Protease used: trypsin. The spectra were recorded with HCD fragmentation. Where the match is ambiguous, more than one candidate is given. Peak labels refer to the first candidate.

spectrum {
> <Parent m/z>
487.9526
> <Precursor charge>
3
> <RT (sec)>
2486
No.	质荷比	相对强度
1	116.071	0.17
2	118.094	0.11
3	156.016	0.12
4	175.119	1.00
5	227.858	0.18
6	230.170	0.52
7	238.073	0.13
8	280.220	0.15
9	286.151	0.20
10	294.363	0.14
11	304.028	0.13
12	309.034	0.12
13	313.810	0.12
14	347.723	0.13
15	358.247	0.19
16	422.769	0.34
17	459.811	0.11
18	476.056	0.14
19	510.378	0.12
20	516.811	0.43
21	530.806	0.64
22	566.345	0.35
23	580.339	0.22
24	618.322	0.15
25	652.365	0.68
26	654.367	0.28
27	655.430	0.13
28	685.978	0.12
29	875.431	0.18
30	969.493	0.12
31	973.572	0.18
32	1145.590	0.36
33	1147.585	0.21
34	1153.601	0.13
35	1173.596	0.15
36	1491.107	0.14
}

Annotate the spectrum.
m/z 175.119: y1 +R
m/z 618.322: y5
m/z 875.431: y7 +QE
m/z 358.247: b2 2+ +(+229.16)-K(+229.16)Q
m/z 422.769: b3 2+ +E
m/z 973.572: b4 +E
m/z 530.806: b5 2+ +S
m/z 580.339: b6 2+ +V
m/z 286.151: y2-NH3
m/z 230.170: tag ion

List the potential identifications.
(+229.16)-K(+229.16)QEESVQR
Confidence in the match: 99%

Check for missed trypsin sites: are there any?
1 missed: after K1.